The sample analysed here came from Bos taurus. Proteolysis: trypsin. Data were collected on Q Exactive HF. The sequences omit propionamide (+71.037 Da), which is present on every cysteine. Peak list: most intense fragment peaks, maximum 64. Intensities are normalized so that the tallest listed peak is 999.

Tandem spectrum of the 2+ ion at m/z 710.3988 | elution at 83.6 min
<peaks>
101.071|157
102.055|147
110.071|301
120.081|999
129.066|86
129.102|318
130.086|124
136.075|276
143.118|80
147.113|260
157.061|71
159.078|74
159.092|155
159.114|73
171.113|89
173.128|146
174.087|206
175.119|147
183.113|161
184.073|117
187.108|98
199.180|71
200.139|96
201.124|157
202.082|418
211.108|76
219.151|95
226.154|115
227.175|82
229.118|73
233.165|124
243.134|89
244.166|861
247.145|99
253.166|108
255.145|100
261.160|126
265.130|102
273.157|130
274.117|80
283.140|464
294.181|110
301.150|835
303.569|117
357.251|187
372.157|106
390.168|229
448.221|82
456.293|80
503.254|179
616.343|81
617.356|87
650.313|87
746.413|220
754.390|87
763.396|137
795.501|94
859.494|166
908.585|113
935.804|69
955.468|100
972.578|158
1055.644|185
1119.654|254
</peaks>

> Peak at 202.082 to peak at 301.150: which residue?
Delta = 99.068; match: valine (V) (residue mass 99.068).

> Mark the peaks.
102.055 -> immonium E; 120.081 -> immonium F; 129.102 -> y1-H2O; 130.086 -> y1-NH3; 147.113 -> y1; 159.114 -> internal SV-CO; 174.087 -> a2; 184.073 -> b2-H2O; 187.108 -> internal SV; 199.180 -> internal LI-CO; 202.082 -> b2; 219.151 -> internal VF-CO; 226.154 -> y2-H2O; 227.175 -> internal LI; 233.165 -> internal FL-CO; 243.134 -> internal IE; 244.166 -> y2; 247.145 -> internal VF; 261.160 -> internal FL; 273.157 -> a3; 283.140 -> b3-H2O; 301.150 -> b3; 357.251 -> y3; 372.157 -> internal IEM(ox)-H2O; 390.168 -> internal IEM(ox); 448.221 -> b4; 503.254 -> internal LIEM(ox); 746.413 -> y6; 795.501 -> y7-CH4SO; 859.494 -> y7; 908.585 -> y8-CH4SO; 972.578 -> y8; 1055.644 -> y9-CH4SO; 1119.654 -> y9

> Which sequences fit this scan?
1. NSVFLIEM(ox)LLPK: 99%

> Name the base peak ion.
Ion: immonium F. m/z: 120.081. Corresponds to the immonium ion of phenylalanine.